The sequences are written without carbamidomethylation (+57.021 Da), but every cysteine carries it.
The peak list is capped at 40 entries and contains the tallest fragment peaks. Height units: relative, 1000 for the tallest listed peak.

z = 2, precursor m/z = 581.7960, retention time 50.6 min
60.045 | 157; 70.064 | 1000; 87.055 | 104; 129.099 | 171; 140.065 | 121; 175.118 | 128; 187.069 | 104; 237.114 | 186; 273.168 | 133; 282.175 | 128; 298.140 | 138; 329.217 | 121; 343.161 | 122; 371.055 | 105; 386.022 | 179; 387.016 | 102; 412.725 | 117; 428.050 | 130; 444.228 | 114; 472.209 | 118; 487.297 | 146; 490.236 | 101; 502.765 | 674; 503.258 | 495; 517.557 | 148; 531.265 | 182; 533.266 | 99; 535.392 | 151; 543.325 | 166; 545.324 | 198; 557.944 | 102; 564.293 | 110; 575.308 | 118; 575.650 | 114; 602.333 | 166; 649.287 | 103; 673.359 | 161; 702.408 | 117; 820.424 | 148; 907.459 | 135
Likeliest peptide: TGPSFADAALGR
Posterior probability: 0.99
Calculated monoisotopic mass: 1161.5778 Da | Precursor mass error: -0.3 ppm | Explained intensity: 45% | Bonds covered: 8 of 11 | Protein: GRAM domain-containing protein (L484_019831, W9RTP8) | Position in protein: 139-150
What each peak is: 60.045 -> S immonium; 70.064 -> P immonium; 175.118 -> y1; 187.069 -> int(AD); 343.161 -> b4; 487.297 -> y5; 490.236 -> b5; 502.765 -> y10^2; 531.265 -> y11^2; 602.333 -> y6; 673.359 -> y7; 820.424 -> y8; 907.459 -> y9

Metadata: The biological material was derived from Morus alba. Experimental condition: material: suspension culture cells; extract: total protein, phenol extraction, tryptic digest. The digest was prepared with trypsin. These are CID spectra acquired on 6550 iFunnel Q-TOF LC/MS.